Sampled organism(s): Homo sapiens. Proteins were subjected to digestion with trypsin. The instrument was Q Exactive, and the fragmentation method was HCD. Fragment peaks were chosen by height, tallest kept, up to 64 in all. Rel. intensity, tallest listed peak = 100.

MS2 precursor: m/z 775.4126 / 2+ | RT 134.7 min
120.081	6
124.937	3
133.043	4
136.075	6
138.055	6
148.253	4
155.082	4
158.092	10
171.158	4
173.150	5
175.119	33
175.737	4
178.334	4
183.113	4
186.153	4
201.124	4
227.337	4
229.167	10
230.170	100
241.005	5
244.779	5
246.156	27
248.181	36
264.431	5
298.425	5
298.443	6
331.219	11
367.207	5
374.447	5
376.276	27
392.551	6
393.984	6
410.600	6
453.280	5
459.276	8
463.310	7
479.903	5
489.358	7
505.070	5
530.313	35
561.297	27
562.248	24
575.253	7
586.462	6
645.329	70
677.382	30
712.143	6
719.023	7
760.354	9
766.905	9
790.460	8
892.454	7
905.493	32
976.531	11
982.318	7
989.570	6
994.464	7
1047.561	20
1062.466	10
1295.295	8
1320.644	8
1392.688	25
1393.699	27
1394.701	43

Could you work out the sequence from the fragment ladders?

The neutral mass is 1548.811 Da for the 2+ precursor at m/z 775.4126.

y-ion series, C-terminus onward, starting at 19.018 (water plus a proton):
y1 175.119: +156.101 = R
y2 246.156: +71.037 = A
y? 645.329: +399.173 = an unread stretch
y? 760.354: +115.025 = D
Going from the last y ion to the whole peptide (MH+): 789.46 = an unread stretch

Beginning at a proton (1.007), read the b ions from the N-terminus:
b1 331.219: +330.212 = T with the terminal +229.16
b2 459.276: +128.057 = Q
b3 530.313: +71.037 = A
b4 677.382: +147.069 = F
b5 790.460: +113.078 = L/I
b6 905.493: +115.033 = D
b7 976.531: +71.038 = A
b8 1047.561: +71.030 = A

b 1047.561 plus y 246.156 differs from the neutral mass plus two protons by 257.11 = a gap that fits A + W, or E + Q (order open)

These steps get as far as [+229.1629]-TQAFLDAA<257.11>AR, leaving the gaps open. Mass does not tell L from I, so L stands for either.

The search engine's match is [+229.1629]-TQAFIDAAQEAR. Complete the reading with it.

257.11 Da is QE, whose residues add up to 257.101.
Peptide mass: 1548.810 Da (calculated).

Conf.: high, 99%
Matched peaks: intact tag (230.17) | y6 (645.33) | b3 (530.31) | y1 (175.12) | b6 (905.49) | b4 (677.38) | y2 (246.16) | b8 (1047.56) | b1 (331.22) | b7 (976.53) | y1-NH3 (158.09) | precursor-NH3++ (766.91) | y7 (760.35) | b5 (790.46) | b2 (459.28) | imm. F (120.08)